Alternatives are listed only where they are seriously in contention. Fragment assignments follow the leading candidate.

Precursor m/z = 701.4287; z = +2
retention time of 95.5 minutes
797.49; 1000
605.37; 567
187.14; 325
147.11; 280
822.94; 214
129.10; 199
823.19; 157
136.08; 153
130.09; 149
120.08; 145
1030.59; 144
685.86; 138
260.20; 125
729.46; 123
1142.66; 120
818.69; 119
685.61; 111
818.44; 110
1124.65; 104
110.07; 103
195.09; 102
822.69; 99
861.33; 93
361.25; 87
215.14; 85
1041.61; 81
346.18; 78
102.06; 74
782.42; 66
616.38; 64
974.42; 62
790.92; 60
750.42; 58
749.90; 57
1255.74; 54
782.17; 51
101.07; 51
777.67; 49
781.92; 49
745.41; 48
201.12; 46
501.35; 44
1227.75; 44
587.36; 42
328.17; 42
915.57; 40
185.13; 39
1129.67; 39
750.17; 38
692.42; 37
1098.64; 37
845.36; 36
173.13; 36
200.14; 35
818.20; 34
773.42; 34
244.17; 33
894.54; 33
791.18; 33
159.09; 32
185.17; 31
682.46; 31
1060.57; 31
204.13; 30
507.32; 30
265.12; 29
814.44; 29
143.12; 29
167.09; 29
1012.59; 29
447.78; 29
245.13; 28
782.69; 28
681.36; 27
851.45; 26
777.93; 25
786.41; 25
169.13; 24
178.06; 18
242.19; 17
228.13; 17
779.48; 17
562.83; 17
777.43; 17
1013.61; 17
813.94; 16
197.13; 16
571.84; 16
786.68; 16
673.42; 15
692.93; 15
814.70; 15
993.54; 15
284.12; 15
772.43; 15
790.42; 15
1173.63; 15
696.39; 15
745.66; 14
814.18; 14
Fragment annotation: 147.11: y1 +K | 260.20: y2 +I | 361.25: y3 +T | 605.37: y5 +PF | 201.12: b2 +IS | 682.46: b6 | 797.49: b7 +D | 894.54: b8 +P | 447.78: b8 2+ | 1041.61: b9 +F | 1142.66: b10 +T | 571.84: b10 2+ | 1255.74: b11 +I | 129.10: y1-H2O | 130.09: y1-NH3 | 242.19: y2-H2O | 587.36: y5-H2O | 779.48: b7-H2O | 1124.65: b10-H2O | 562.83: b10-H2O 2+ | 173.13: a2 | 1013.61: a9 | 1227.75: a11 | 692.42: p-H2O 2+ | 187.14: internal-TI-CO | 197.13: internal-TI-H2O | 215.14: internal-TI | 245.13: internal-PF | 328.17: internal-PFT-H2O | 346.18: internal-PFT | 120.08: imm F
Likeliest peptide: ISIRVLDPFTIK
Reliability: 0.99
Mods: none
Bond coverage: 7 of 11
Protein match: Transketolase (Tkt, P40142)
Position in protein: 527-538
Taxon: Mus musculus

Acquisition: Organism(s): Mus musculus. Recorded for this sample: strain: C57BL/10J; extract: SDS lysate, MED FASP LysC and trypsin digest. The proteins were cleaved with trypsin. The measurements used Q Exactive HF as the mass spectrometer and HCD for fragmentation.